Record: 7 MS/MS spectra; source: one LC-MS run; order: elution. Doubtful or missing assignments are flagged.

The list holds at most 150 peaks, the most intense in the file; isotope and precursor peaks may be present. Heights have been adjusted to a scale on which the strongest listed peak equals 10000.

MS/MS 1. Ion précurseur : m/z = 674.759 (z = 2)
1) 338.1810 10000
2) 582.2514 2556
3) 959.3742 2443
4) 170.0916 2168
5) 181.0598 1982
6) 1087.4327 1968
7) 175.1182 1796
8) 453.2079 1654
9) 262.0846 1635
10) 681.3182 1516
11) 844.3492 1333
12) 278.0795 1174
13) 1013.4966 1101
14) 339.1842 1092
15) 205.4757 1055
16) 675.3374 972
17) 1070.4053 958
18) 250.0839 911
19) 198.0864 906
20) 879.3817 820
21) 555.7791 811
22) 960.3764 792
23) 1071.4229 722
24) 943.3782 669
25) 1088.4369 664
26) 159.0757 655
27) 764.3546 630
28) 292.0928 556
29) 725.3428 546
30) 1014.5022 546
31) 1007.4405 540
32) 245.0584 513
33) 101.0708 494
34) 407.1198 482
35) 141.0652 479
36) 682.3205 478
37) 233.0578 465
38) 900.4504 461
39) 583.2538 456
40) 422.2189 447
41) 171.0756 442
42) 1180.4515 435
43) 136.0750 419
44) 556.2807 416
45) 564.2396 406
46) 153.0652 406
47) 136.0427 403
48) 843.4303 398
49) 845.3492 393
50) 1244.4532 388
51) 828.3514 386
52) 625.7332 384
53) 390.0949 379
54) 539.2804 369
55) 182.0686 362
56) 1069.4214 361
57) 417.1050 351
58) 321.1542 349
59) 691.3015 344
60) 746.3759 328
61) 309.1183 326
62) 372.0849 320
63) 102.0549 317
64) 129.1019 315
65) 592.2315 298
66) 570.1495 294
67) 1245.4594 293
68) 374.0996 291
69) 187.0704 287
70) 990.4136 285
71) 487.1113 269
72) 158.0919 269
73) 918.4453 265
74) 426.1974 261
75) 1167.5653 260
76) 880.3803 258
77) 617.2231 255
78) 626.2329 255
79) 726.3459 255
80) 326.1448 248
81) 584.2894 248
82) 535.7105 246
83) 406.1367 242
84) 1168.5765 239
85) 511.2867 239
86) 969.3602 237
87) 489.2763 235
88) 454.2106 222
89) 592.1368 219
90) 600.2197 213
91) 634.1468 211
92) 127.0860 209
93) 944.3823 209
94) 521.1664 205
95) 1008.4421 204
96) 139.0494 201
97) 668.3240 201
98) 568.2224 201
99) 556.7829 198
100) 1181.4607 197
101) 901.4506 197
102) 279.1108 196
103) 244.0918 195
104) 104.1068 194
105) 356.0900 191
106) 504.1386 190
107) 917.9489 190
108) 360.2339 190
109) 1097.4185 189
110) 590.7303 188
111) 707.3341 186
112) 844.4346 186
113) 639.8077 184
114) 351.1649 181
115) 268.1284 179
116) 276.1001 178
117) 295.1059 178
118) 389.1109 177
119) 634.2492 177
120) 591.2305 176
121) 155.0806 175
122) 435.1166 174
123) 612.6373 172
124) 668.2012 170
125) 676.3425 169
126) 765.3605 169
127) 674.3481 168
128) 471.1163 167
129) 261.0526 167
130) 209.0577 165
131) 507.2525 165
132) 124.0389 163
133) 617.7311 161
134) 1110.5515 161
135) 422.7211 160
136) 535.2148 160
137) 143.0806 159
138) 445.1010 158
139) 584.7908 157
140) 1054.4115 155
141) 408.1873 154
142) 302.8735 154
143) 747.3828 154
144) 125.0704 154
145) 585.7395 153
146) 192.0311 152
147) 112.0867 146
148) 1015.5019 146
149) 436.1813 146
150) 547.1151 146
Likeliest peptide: NM[+31.9898]QDM[+15.9949]VEDYR - very likely
Modifications: dioxidation on M2 and oxidation on M5
Chemical formula: C52H81N15O23S2
From protein: Keratin, type II cytoskeletal 1 (KRT1, P04264)
Taxon: Homo sapiens
Peak annotations: 101.0708 imm Q; 102.0549 imm E; 112.0867 imm R-17; 136.0750 imm Y; 158.0919 y1-17; 175.1182 y1; 250.0839 a2; 261.0526 b2-17; 278.0795 b2; 321.1542 y2-17; 338.1810 y2; 339.1842 y2 iso1; 389.1109 b3-17; 406.1367 b3; 407.1198 internal M[+31.9898]QD; 436.1813 y3-17; 453.2079 y3; 454.2106 y3 iso1; 504.1386 b4-17; 521.1664 b4; 564.2396 y4-18; 582.2514 y4; 583.2538 y4 iso1; 668.2012 b5; 681.3182 y5; 682.3205 y5 iso1; 764.3546 y6-64; 765.3605 y6-64 iso1; 828.3514 y6; 879.3817 y7-64; 880.3803 y7-64 iso1; 943.3782 y7; 944.3823 y7 iso1; 1007.4405 y8-64; 1008.4421 y8-64 iso1; 1054.4115 y8-17

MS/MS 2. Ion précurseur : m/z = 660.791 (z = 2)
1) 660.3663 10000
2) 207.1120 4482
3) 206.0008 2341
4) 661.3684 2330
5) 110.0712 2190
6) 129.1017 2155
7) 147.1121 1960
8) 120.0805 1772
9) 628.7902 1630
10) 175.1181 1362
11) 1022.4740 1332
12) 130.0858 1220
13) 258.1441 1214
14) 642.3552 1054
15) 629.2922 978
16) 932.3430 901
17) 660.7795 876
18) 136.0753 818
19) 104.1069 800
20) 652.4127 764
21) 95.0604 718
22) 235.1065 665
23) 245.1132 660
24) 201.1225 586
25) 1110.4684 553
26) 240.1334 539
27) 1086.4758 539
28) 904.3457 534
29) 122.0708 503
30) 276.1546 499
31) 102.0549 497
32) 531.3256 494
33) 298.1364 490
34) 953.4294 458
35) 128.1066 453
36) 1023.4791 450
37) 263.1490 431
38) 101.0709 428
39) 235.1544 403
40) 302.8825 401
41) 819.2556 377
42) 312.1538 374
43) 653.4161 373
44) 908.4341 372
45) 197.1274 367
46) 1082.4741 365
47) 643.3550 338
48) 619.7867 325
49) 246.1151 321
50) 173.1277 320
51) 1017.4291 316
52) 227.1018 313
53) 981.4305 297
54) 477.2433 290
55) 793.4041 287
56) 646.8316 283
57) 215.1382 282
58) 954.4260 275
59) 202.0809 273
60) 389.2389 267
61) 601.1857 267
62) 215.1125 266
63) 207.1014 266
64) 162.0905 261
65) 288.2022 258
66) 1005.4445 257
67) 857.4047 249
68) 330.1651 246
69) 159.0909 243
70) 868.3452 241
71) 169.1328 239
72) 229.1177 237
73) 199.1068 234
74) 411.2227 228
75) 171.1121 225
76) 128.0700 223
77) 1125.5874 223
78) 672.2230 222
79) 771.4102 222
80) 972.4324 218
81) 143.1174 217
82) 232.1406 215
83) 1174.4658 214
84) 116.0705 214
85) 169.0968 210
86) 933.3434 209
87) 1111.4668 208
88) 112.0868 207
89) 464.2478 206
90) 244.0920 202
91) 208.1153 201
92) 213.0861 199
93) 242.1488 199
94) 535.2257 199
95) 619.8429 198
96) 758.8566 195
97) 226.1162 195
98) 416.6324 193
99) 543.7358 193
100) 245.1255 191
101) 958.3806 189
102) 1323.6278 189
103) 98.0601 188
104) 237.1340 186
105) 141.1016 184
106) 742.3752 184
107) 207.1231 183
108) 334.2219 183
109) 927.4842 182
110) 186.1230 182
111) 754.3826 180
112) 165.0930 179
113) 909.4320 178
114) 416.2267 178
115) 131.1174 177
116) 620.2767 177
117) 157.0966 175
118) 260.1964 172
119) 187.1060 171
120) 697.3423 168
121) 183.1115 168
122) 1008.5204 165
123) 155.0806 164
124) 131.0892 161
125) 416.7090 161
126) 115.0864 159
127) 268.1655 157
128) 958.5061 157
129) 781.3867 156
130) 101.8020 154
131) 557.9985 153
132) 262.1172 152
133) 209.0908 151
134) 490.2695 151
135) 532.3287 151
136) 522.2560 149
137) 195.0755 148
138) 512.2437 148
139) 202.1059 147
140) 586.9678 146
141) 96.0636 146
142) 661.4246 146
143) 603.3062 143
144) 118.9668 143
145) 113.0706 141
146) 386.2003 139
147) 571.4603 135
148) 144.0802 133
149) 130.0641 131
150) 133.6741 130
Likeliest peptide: SFNDDAM[+15.9949]LIEK with a sodium ion in place of a proton (+21.982 Da); the site is not settled - very likely
From protein: Methylcrotonoyl-CoA carboxylase subunit alpha, mitochondrial (Mccc1, Q99MR8)
Taxon: Mus musculus
Peak annotations: 102.0549 imm E; 120.0805 imm F; 129.1017 y1-18; 130.0858 y1-17; 131.0892 y1-17 iso1; 147.1121 y1; 207.1120 a2; 208.1153 a2 iso1; 235.1065 b2; 258.1441 y2-18; 276.1546 y2; 389.2389 y3; 535.2257 y9-17^2; 543.7358 y9^2; 601.1857 b5; 628.7902 precursor-64^2; 629.2922 precursor-64^2 iso1; 672.2230 b6; 793.4041 y7-64; 819.2556 b7; 857.4047 y7; 868.3452 b8-64; 904.3457 a8; 908.4341 y8-64; 909.4320 y8-64 iso1; 932.3430 b8; 933.3434 b8 iso1; 972.4324 y8; 981.4305 b9-64; 1022.4740 y9-64; 1023.4791 y9-64 iso1; 1086.4758 y9; 1110.4684 b10-64; 1111.4668 b10-64 iso1; 1174.4658 b10

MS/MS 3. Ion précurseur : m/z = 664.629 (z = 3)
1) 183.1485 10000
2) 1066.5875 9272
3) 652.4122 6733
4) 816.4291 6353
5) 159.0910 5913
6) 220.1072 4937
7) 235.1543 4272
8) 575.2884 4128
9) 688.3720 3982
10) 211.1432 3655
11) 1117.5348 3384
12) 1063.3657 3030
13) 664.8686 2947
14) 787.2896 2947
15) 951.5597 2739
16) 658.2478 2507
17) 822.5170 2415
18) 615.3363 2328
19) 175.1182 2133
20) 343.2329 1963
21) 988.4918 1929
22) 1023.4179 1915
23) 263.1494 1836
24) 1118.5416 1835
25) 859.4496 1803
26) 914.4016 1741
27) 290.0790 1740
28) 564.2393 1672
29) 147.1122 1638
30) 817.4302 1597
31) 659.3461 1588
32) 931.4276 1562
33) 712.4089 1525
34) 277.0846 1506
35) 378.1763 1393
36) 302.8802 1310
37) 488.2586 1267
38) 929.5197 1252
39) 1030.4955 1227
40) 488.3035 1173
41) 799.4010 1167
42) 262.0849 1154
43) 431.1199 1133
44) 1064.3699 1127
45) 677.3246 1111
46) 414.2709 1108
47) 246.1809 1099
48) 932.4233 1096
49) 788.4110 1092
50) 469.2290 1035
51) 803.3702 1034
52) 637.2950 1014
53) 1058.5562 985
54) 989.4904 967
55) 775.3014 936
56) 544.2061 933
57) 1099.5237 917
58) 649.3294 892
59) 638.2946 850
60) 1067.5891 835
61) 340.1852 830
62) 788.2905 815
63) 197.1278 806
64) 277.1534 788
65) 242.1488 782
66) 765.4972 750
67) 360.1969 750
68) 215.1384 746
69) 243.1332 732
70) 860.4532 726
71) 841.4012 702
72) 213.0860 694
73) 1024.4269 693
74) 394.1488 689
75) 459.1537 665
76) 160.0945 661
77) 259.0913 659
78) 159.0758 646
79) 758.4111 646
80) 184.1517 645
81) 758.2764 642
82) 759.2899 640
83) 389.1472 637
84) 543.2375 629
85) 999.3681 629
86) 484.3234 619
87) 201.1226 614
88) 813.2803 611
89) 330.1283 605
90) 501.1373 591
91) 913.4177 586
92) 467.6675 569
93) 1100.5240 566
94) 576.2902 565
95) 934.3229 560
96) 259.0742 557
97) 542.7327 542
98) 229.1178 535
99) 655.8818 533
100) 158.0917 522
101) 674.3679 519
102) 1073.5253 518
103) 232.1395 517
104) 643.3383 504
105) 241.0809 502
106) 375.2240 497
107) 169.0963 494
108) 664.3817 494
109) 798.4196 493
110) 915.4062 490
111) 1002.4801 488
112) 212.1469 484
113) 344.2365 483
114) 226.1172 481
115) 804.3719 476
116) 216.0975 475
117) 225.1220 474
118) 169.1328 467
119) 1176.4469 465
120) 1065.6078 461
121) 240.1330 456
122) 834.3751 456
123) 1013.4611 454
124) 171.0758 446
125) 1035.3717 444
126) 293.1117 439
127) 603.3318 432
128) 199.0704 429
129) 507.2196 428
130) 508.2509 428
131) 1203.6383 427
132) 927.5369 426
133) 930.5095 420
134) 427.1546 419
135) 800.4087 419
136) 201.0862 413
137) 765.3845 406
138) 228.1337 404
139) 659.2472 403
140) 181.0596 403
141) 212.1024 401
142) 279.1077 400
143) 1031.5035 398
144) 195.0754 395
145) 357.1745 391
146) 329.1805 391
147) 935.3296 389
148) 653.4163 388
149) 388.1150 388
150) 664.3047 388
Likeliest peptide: C[+57.0215]EVGTNNWVQC[+57.0215]NDAPVK with an M+1 precursor - near certain
Modifications: carbamidomethylation on C1 and carbamidomethylation on C11
Chemical formula: C82H127N25O29S2
From protein: Myomesin 2 (Myom2, Q14BI5)
Taxon: Mus musculus
Peak annotations: 147.1122 y1; 159.0910 imm W; 160.0945 imm W iso1; 246.1809 y2; 262.0849 a2; 290.0790 b2; 343.2329 y3; 344.2365 y3 iso1; 389.1472 b3; 414.2709 y4; 643.3383 y6; 758.2764 b7-17; 775.3014 b7; 803.3702 y7; 804.3719 y7 iso1; 913.4177 y8-18; 914.4016 y8-17; 915.4062 y8-17 iso1; 931.4276 y8; 932.4233 y8 iso1; 1013.4611 y9-17; 1030.4955 y9; 1031.5035 y9 iso1

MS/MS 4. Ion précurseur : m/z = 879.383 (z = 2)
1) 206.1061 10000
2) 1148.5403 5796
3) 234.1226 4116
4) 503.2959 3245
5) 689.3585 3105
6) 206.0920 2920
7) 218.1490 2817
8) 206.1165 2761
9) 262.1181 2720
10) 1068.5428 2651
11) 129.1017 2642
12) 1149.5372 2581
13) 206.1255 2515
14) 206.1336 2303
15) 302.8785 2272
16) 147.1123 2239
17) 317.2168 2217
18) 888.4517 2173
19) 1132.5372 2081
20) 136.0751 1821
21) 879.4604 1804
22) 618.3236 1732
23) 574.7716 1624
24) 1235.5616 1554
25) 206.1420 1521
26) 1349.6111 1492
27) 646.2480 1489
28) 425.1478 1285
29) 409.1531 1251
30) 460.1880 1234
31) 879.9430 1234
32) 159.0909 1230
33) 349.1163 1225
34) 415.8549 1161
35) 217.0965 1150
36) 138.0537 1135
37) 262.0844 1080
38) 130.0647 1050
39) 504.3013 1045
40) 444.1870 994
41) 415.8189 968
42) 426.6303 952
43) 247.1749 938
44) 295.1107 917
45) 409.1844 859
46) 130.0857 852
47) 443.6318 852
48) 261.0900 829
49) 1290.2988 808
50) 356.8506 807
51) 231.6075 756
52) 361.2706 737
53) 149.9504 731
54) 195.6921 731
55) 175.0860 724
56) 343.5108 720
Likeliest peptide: NFM[+15.9949]NSPM[+31.9898]AQADWVAK - very likely
Modifications: oxidation on M3 and dioxidation on M7
Chemical formula: C75H112N20O25S2
From protein: Myosin-11 (Myh11, O08638)
Taxon: Mus musculus
Peak annotations: 129.1017 y1-18; 130.0857 y1-17; 147.1123 y1; 159.0909 imm W; 218.1490 y2; 234.1226 a2; 262.1181 b2; 317.2168 y3; 349.1163 internal M[+15.9949]NS; 409.1531 b3; 460.1880 internal PM[+31.9898]AQ; 503.2959 y4; 504.3013 y4 iso1; 574.7716 y10^2; 618.3236 y5; 646.2480 internal PM[+31.9898]AQAD; 689.3585 y6; 888.4517 y8; 1148.5403 y10; 1149.5372 y10 iso1; 1235.5616 y11; 1349.6111 y12

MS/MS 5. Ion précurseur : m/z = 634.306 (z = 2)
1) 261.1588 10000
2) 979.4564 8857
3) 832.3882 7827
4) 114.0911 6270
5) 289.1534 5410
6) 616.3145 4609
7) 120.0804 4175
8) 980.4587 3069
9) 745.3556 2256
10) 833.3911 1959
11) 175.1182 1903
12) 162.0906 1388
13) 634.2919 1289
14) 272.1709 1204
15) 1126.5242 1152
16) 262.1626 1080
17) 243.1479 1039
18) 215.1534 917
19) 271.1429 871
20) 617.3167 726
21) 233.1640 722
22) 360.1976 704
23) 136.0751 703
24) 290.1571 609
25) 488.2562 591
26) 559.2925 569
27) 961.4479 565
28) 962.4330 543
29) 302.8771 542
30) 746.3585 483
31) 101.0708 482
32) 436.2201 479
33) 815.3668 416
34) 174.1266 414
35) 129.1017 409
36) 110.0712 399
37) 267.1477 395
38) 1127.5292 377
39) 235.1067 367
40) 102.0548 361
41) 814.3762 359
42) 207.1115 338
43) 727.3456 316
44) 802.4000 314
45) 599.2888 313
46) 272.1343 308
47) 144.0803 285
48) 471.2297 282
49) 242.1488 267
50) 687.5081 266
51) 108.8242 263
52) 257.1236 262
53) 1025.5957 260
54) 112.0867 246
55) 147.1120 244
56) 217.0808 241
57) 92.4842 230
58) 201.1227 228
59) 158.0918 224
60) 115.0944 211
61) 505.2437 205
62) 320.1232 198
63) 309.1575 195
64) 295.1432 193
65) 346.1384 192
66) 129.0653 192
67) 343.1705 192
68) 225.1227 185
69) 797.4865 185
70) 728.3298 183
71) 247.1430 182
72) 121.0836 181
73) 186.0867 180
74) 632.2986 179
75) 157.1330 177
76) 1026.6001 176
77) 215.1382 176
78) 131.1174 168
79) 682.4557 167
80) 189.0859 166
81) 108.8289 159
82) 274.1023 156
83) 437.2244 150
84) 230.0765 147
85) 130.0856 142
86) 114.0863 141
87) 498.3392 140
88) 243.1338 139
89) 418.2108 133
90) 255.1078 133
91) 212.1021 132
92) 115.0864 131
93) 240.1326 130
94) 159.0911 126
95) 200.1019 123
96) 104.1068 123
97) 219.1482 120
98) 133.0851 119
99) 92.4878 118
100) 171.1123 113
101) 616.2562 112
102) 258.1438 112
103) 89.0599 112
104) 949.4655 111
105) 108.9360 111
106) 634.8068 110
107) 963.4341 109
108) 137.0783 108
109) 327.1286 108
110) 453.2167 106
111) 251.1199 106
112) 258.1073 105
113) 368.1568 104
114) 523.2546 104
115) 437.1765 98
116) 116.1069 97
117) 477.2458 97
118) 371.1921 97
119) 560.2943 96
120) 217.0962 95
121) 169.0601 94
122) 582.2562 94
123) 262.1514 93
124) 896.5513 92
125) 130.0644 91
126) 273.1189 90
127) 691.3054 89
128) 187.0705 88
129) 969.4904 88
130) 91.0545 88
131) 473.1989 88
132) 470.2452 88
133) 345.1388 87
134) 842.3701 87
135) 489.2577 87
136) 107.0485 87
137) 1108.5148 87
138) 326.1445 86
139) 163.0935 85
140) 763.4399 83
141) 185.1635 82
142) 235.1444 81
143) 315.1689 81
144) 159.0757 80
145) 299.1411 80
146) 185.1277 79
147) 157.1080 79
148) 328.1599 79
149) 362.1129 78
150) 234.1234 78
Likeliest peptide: [+42.0106]-VFFSEGAQANR - likely
Peak annotations: 101.0708 imm Q; 102.0548 imm E; 112.0867 imm R-17; 114.0911 a1; 115.0944 a1 iso1; 120.0804 imm F; 121.0836 imm F iso1; 129.0653 internal GA; 157.1080 y1-18; 158.0918 y1-17; 159.0757 internal EG-28; 169.0601 internal EG-18; 175.1182 y1; 186.0867 internal AN; 187.0705 internal EG; 189.0859 internal SE-28; 200.1019 internal AQ; 207.1115 internal FS-28; 217.0808 internal SE; 217.0962 internal FS-18; 235.1067 internal FS; 257.1236 internal GAQ; 258.1073 internal EGA; 261.1588 a2; 262.1626 a2 iso1; 267.1477 internal FF-28; 271.1429 b2-18; 272.1343 y2-17; 274.1023 internal SEG; 289.1534 b2; 290.1571 b2 iso1; 295.1432 internal FF; 328.1599 internal GAQA; 343.1705 y3-17; 345.1388 internal SEGA; 360.1976 y3; 418.2108 b3-18; 436.2201 b3; 437.2244 b3 iso1; 470.2452 y4-18; 471.2297 y4-17; 488.2562 y4; 489.2577 y4 iso1; 505.2437 b4-18; 523.2546 b4; 559.2925 y5; 560.2943 y5 iso1; 599.2888 y6-17; 616.3145 y6; 617.3167 y6 iso1; 691.3054 b6-18; 727.3456 y7-18; 728.3298 y7-17; 745.3556 y7; 746.3585 y7 iso1; 814.3762 y8-18; 815.3668 y8-17; 832.3882 y8; 833.3911 y8 iso1; 979.4564 b9; 980.4587 b9 iso1; 1108.5148 y10-18; 1126.5242 y10; 1127.5292 y10 iso1

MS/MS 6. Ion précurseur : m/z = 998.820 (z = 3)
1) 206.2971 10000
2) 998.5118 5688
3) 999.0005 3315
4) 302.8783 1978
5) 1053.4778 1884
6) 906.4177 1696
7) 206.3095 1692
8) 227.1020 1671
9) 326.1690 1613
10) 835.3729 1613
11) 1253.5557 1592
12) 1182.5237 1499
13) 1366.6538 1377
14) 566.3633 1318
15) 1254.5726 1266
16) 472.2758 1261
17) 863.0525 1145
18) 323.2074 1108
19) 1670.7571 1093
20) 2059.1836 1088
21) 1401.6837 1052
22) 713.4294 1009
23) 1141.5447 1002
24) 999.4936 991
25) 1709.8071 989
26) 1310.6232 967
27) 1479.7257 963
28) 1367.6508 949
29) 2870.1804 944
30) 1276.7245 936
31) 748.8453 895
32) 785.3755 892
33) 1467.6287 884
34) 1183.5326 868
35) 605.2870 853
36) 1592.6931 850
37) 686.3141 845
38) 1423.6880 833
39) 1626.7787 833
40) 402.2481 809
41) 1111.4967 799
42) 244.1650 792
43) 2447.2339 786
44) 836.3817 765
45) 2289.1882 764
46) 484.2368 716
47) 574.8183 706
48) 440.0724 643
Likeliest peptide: AQTALHM[+15.9949]C[+57.0215]VLGNTTILAEFATEDEVSR with an M+1 precursor - very likely
Modifications: oxidation on M7 and carbamidomethylation on C8
Chemical formula: C126H205N35O45S2
From protein: Trinucleotide repeat-containing gene 6B protein (Tnrc6b, Q8BKI2)
Taxon: Mus musculus
Peak annotations: 605.2870 y5; 748.8453 b14-18^2; 835.3729 y7; 836.3817 y7 iso1; 906.4177 y8; 1053.4778 y9; 1141.5447 b10; 1182.5237 y10; 1183.5326 y10 iso1; 1253.5557 y11; 1366.6538 y12; 1367.6508 y12 iso1; 1479.7257 y13

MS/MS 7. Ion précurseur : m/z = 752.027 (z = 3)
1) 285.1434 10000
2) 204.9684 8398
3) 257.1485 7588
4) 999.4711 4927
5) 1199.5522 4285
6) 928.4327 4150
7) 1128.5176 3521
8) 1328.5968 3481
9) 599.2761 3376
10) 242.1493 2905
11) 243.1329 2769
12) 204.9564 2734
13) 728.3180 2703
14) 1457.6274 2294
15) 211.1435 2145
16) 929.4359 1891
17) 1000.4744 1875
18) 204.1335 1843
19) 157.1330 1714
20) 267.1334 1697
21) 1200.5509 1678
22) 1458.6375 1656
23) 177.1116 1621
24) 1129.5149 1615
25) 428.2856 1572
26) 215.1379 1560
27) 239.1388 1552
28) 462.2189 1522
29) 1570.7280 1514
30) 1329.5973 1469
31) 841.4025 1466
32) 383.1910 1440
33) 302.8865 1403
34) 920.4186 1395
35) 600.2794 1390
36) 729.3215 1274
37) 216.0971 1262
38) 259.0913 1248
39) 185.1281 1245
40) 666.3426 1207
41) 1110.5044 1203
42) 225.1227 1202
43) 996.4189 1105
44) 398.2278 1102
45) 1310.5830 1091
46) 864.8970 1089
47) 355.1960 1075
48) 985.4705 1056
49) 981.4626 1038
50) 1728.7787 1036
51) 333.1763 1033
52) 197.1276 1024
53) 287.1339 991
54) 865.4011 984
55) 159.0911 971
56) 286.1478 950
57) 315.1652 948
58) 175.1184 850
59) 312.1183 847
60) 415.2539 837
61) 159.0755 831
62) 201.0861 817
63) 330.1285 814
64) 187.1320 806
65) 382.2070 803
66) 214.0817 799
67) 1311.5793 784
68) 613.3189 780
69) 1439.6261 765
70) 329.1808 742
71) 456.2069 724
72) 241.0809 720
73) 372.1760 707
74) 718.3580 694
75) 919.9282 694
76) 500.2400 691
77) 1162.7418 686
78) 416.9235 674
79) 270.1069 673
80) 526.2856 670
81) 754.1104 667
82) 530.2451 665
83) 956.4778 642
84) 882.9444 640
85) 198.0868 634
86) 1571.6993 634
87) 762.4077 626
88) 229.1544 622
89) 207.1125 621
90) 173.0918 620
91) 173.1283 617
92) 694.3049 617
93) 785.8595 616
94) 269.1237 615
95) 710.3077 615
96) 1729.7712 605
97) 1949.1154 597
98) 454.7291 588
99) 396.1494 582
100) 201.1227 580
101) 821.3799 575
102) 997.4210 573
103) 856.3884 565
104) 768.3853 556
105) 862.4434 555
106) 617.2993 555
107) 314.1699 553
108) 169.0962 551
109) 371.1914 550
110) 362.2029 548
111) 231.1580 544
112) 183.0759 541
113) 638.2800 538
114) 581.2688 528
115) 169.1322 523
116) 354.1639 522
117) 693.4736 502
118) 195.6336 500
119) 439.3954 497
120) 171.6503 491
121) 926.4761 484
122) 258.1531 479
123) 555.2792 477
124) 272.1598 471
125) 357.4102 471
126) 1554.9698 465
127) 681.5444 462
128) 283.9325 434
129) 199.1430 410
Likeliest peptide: [+42.0106]-LELQSALEEAEASLEHEEGK - likely
Peak annotations: 157.1330 internal AL-28; 159.0755 internal SA; 173.0918 internal EA-28; 173.1283 internal SL-28; 183.0759 internal EA-18; 185.1281 internal AL; 198.0868 internal QS-18; 201.0861 internal EA; 201.1227 internal SL; 204.1335 y2; 215.1379 internal EL-28; 216.0971 internal QS; 225.1227 internal EL-18; 241.0809 internal EE-18; 242.1493 internal LQ; 243.1329 internal EL; 257.1485 a2; 258.1531 a2 iso1; 259.0913 internal EE; 267.1334 b2-18; 269.1237 internal QSA-18; 272.1598 internal SAL; 285.1434 b2; 286.1478 b2 iso1; 287.1339 internal QSA; 312.1183 internal EEA-18; 314.1699 internal ALE; 315.1652 y3-18; 329.1808 internal LQS; 330.1285 internal EEA; 333.1763 y3; 354.1639 internal LEE-18; 371.1914 internal ELQ; 372.1760 internal LEE; 396.1494 internal EHE; 398.2278 b3; 456.2069 y8-17^2; 462.2189 y4; 500.2400 y9^2; 526.2856 b4; 581.2688 y5-18; 599.2761 y5; 600.2794 y5 iso1; 613.3189 b5; 666.3426 b6-18; 710.3077 y6-18; 728.3180 y6; 729.3215 y6 iso1; 785.8595 y14^2; 821.3799 y15^2; 841.4025 y7; 856.3884 y16-17^2; 864.8970 y16^2; 865.4011 y16^2 iso1; 919.9282 y17-18^2; 920.4186 y17-17^2; 926.4761 b8; 928.4327 y8; 929.4359 y8 iso1; 981.4626 y9-18; 985.4705 y18^2; 999.4711 y9; 1000.4744 y9 iso1; 1110.5044 y10-18; 1128.5176 y10; 1129.5149 y10 iso1; 1199.5522 y11; 1200.5509 y11 iso1; 1310.5830 y12-18; 1311.5793 y12-18 iso1; 1328.5968 y12; 1329.5973 y12 iso1; 1439.6261 y13-18; 1457.6274 y13; 1458.6375 y13 iso1; 1570.7280 y14; 1728.7787 y16; 1729.7712 y16 iso1

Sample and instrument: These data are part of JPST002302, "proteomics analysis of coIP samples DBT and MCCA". Taxon: Mus musculus. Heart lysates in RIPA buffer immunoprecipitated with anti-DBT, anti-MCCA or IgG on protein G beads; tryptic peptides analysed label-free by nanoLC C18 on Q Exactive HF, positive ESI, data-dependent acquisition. Protease for the digest: trypsin. Fragmentation was done with HCD.